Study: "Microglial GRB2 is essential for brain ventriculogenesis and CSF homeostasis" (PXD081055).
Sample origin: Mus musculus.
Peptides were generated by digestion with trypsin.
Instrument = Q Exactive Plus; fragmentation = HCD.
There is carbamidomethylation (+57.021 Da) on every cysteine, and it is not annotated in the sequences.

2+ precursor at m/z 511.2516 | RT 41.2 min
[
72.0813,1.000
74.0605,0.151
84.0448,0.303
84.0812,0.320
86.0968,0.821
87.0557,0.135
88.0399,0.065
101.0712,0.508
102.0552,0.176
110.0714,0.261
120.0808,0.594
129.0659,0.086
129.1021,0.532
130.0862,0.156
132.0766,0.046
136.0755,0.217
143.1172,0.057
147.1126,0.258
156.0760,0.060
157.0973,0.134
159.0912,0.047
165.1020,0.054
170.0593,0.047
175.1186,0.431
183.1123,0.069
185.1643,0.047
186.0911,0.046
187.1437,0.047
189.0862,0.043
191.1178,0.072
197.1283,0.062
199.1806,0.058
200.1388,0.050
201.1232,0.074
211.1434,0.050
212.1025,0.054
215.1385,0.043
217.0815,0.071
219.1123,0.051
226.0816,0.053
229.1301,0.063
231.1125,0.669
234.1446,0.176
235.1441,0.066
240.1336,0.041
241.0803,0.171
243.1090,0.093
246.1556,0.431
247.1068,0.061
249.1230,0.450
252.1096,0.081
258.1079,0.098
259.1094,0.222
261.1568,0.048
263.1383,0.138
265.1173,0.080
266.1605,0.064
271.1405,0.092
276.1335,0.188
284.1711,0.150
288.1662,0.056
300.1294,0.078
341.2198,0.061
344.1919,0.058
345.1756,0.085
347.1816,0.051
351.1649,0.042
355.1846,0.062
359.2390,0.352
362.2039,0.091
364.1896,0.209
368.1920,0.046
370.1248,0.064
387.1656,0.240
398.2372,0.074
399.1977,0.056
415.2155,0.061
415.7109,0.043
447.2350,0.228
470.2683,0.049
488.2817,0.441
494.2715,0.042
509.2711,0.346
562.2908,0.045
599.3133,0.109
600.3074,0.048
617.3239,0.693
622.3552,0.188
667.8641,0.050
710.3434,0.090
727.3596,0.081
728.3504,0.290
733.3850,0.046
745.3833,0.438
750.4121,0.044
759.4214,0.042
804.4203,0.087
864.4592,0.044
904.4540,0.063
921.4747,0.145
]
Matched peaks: 84.0448 is imm E-H2O, 86.0968 is imm L/I, 101.0712 is imm Q, 102.0552 is a1, 120.0808 is imm F, 175.1186 is y1, 229.1301 is y2-NH3, 246.1556 is y2, 249.1230 is a2, 259.1094 is b2-H2O, 359.2390 is y3, 364.1896 is y6-H2O++, 387.1656 is b3-H2O, 470.2683 is y4-H2O, 488.2817 is y4, 599.3133 is y5-H2O, 617.3239 is y5, 728.3504 is y6-NH3, 745.3833 is y6
Assignment: EFQEEIAR 0.99
Elemental formula: C44H68N12O16
Error: +1.0 ppm
Bond coverage: 6 of 7
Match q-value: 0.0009
Neutral mass: 1020.489 Da